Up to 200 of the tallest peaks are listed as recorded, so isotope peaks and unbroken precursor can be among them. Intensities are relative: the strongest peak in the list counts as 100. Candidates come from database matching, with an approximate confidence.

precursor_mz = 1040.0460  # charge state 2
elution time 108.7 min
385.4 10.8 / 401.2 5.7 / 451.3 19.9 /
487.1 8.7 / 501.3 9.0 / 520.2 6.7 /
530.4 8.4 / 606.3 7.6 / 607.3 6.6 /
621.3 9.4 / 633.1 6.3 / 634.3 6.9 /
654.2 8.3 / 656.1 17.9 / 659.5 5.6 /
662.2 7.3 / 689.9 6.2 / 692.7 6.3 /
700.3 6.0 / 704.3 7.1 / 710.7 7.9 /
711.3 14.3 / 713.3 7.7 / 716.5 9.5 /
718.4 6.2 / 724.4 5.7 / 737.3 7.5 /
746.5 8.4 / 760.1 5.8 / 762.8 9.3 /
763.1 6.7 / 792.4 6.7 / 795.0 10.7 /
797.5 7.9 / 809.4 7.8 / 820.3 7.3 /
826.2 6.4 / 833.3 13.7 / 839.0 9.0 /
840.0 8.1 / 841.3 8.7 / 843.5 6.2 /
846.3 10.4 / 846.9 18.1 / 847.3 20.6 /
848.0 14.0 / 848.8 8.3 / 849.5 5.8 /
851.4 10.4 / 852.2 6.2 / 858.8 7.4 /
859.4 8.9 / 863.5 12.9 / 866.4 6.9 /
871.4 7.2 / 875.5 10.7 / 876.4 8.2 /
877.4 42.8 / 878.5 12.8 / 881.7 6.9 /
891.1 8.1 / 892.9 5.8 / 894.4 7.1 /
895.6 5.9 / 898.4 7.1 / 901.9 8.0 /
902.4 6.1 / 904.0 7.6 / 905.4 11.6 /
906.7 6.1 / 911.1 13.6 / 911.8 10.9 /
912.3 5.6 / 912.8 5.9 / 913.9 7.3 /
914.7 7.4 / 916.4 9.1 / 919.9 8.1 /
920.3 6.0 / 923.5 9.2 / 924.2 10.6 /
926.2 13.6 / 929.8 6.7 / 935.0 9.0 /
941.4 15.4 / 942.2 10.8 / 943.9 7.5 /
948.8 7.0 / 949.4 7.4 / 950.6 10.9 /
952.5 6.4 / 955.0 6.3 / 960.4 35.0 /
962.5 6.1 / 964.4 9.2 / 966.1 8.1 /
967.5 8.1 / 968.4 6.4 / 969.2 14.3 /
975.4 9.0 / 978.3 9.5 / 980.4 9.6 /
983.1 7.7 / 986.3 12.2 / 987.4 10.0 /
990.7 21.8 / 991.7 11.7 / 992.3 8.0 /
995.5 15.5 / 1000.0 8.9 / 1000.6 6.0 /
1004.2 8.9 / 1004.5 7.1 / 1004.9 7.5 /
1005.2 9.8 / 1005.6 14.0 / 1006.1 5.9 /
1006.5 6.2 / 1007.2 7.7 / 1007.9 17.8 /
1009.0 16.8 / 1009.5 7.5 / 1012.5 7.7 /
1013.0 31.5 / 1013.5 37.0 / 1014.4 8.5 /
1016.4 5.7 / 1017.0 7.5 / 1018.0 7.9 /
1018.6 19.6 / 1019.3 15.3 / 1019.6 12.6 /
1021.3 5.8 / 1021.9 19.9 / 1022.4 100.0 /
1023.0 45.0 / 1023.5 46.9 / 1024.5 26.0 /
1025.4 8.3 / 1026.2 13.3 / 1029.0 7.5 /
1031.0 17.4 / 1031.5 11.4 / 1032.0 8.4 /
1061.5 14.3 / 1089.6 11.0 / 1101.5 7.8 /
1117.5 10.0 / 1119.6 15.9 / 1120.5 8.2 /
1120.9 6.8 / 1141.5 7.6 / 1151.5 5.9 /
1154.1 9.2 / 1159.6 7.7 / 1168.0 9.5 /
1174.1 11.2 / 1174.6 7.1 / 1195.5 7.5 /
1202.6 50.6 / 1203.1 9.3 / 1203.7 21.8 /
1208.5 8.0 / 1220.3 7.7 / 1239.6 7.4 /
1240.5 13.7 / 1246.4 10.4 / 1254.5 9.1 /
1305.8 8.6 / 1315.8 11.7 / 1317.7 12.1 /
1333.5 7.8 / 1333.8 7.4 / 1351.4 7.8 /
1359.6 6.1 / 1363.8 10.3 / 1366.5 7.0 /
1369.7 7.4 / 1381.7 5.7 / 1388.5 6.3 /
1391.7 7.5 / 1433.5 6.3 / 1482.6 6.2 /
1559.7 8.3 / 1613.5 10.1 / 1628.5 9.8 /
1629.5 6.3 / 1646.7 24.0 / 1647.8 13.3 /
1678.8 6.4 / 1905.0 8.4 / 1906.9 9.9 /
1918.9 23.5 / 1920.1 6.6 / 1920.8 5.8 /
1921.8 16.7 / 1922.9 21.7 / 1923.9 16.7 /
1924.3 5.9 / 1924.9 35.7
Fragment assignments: 401.2 y3 +LIR | 530.4 y4 +E | 859.4 y7 +LSE | 960.4 y8 +T | 1089.6 y9 +E | 1202.6 y10 +L | 1317.7 y11 +D | 1559.7 y13 +NQ | 1646.7 y14 +S | 520.2 b2 +(tmtpro)-QS | 634.3 b3 +N | 877.4 b5 +QD | 1119.6 b7 +LE | 1333.8 b9 +TL | 1678.8 b12 +SEE | 1905.0 b14 +LI | 1101.5 b7-H2O | 606.3 a3 | 962.5 a6 | 1031.0 precursor-H2O²⁺ | 878.5 b5 iso1 | 1120.5 b7 iso1 | 1647.8 y14 iso1
Assignment: (tmtpro)-QSNQDLETLSEELIR (prob. 0.99)
Theoretical neutral mass: 2078.0816 Da; Mass error: -2.0 ppm; Explained intensity: 15%; Bonds covered: 12 of 14; Taxon: Homo sapiens

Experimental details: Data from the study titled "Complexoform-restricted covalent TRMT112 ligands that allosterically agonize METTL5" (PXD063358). Species of origin: Homo sapiens. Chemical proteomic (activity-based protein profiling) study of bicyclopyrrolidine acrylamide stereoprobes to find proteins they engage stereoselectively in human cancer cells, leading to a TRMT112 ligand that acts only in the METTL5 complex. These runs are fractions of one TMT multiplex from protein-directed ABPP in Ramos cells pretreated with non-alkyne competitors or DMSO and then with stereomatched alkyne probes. Recorded for this sample: strain: Ramos; material: cells; extract: streptavidin enrichment of probe-labelled proteins (protein-directed ABPP); method: TMT multiplex, MS3, Orbitrap; multiplexed conditions: DMSO or competitors FWG-1A, FWG-1B, FWG-2A, FWG-2B (50 µM, 3 h) followed by alkyne probes FWG-3A, FWG-3B, FWG-4A, FWG-4B (10 µM, 1 h); fraction: 04. Digestion was done with trypsin. Fragmentation technique: CID. Fragment m/z values are accurate only to about 0.5.